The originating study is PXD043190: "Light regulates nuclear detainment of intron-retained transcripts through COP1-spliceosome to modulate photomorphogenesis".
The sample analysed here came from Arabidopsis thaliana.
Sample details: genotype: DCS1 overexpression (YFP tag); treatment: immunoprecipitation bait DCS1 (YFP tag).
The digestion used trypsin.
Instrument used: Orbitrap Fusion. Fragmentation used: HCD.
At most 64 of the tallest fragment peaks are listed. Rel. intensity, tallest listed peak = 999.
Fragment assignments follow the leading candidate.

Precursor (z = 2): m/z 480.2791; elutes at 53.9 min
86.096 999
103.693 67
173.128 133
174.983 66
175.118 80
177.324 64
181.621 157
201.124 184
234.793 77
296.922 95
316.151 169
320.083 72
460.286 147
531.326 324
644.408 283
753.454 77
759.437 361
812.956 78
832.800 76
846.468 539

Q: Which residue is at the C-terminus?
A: Arginine, i.e. R.

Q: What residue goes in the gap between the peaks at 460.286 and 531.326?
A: Here the gap is 71.040, a match for alanine (A) with its residue mass of 71.037.

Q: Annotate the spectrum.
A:
- immonium L/I, 86.096
- y8, 846.468
- y7, 759.437
- y5, 531.326
- y6, 644.408
- b2, 201.124
- b3, 316.151
- y4, 460.286
- a2, 173.128
- y1, 175.118

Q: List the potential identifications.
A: ISDIATALR
ID confidence: 99%

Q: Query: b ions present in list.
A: b2 and b3.